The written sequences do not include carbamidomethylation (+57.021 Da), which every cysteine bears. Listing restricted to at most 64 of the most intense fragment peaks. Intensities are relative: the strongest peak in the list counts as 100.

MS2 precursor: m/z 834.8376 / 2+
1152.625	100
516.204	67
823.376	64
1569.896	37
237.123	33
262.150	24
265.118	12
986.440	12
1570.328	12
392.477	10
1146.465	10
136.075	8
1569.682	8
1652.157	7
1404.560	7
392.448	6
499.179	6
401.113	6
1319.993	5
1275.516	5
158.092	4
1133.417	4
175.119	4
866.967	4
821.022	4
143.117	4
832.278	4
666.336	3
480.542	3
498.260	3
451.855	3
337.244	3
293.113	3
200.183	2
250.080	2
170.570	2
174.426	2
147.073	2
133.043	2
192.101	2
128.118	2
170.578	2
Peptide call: TYEECYPMFADSR
Match confidence: near certain
Molecular formula: C72H101N17O25S2; Precursor error: +0.6 ppm; Bond coverage: 7 of 12; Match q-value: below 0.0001; Precursor neutral mass: 1667.661 Da; Order taken from the database: T1-Y2, P7-D11
Assigned peaks:
1152.625	100 [?]
516.204	67 [?]
823.376	64 [y7]
1569.896	37 [?]
237.123	33 [a2]
262.150	24 [y2]
265.118	12 [b2]
986.440	12 [y8]
1570.328	12 [?]
392.477	10 [?]
1146.465	10 [y9]
136.075	8 [immonium Y]
1569.682	8 [?]
1652.157	7 [?]
1404.560	7 [y11]
392.448	6 [?]
499.179	6 [?]
401.113	6 [?]
1319.993	5 [?]
1275.516	5 [y10]
158.092	4 [y1-NH3]
1133.417	4 [?]
175.119	4 [y1]
866.967	4 [?]
821.022	4 [?]
143.117	4 [?]
832.278	4 [?]
666.336	3 [?]
480.542	3 [?]
498.260	3 [?]
451.855	3 [?]
337.244	3 [?]
293.113	3 [?]
200.183	2 [?]
250.080	2 [?]
170.570	2 [?]
174.426	2 [?]
147.073	2 [?]
133.043	2 [immonium C(cam)]
192.101	2 [?]
128.118	2 [?]
170.578	2 [?]

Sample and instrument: The biological source of the sample is Schistosoma mansoni. Sample conditions: material: esophageal fragment of adult worm; time: adult, 45 days after mouse infection. The proteins had been digested by trypsin. MS used: Q Exactive HF.